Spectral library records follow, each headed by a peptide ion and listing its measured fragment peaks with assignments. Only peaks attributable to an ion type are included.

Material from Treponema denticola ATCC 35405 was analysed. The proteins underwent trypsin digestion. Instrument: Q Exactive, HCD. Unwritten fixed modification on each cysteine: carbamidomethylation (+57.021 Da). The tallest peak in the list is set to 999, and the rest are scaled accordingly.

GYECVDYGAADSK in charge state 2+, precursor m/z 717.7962
mz:129.066 ab:135 "internal-GA"
mz:129.103 ab:356 "y1-18"
mz:130.087 ab:112 "y1-17"
mz:133.043 ab:90 "Imm-C(cam)"
mz:136.076 ab:684 "Imm-Y"
mz:147.113 ab:182 "y1"
mz:193.098 ab:999 "a2"
mz:200.104 ab:28 "internal-GAA"
mz:216.134 ab:66 "y2-18"
mz:221.093 ab:416 "b2"
mz:232.112 ab:121 "internal-CV-28"
mz:234.145 ab:376 "y2"
mz:251.103 ab:36 "internal-DY-28"
mz:260.107 ab:52 "internal-CV"
mz:262.085 ab:27 "internal-EC-28"
mz:272.070 ab:179 "internal-EC-18"
mz:279.097 ab:34 "internal-DY"
mz:290.081 ab:96 "internal-EC"
mz:292.130 ab:40 "internal-YGA"
mz:293.114 ab:34 "internal-YE"
mz:315.131 ab:65 "internal-GAAD"
mz:331.161 ab:31 "y3-18"
mz:336.119 ab:139 "internal-DYG"
mz:349.173 ab:201 "y3"
mz:350.135 ab:67 "b3"
mz:375.134 ab:94 "internal-CVD"
mz:407.157 ab:81 "internal-DYGA"
mz:420.210 ab:174 "y4"
mz:548.268 ab:254 "y6"
mz:711.333 ab:222 "y7"
mz:826.359 ab:270 "y8"
mz:925.427 ab:114 "y9"
mz:1085.455 ab:69 "y10"
ID confidence: 0.99

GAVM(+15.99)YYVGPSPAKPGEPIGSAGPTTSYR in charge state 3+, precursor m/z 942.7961
mz:127.087 ab:63 "internal-GP-28"
mz:136.076 ab:191 "Imm-Y"
mz:155.082 ab:73 "internal-GP"
mz:169.097 ab:154 "internal-PA"
mz:175.119 ab:273 "y1"
mz:185.093 ab:75 "internal-PS"
mz:200.140 ab:131 "a3"
mz:228.135 ab:409 "b3"
mz:247.110 ab:140 "internal-VM(+15.99)"
mz:256.129 ab:80 "internal-SPA"
mz:283.112 ab:135 "internal-M(+15.99)Y-28"
mz:284.125 ab:87 "internal-PGE"
mz:297.193 ab:548 "internal-PAK"
mz:311.106 ab:140 "internal-M(+15.99)Y"
mz:353.183 ab:72 "internal-PSPA"
mz:375.170 ab:204 "b4"
mz:474.171 ab:113 "internal-M(+15.99)YY"
mz:474.237 ab:100 "b5-64"
mz:481.278 ab:66 "internal-PSPAK"
mz:510.241 ab:67 "a5"
mz:526.264 ab:64 "y4"
mz:538.227 ab:90 "b5"
mz:580.310 ab:154 "internal-PAKPGE"
mz:724.369 ab:86 "y6"
mz:736.368 ab:65 "y15-18^2"
mz:781.383 ab:165 "y7"
mz:809.419 ab:99 "y16^2"
mz:852.421 ab:101 "y8"
mz:893.460 ab:151 "y18^2"
mz:939.463 ab:68 "y9"
mz:996.475 ab:289 "y10"
mz:1014.018 ab:229 "y21^2"
mz:1063.550 ab:124 "y22^2"
mz:1145.094 ab:72 "y23^2"
mz:1206.614 ab:455 "y12"
mz:1489.729 ab:999 "y15"
mz:1785.938 ab:64 "y18"
ID confidence: 0.99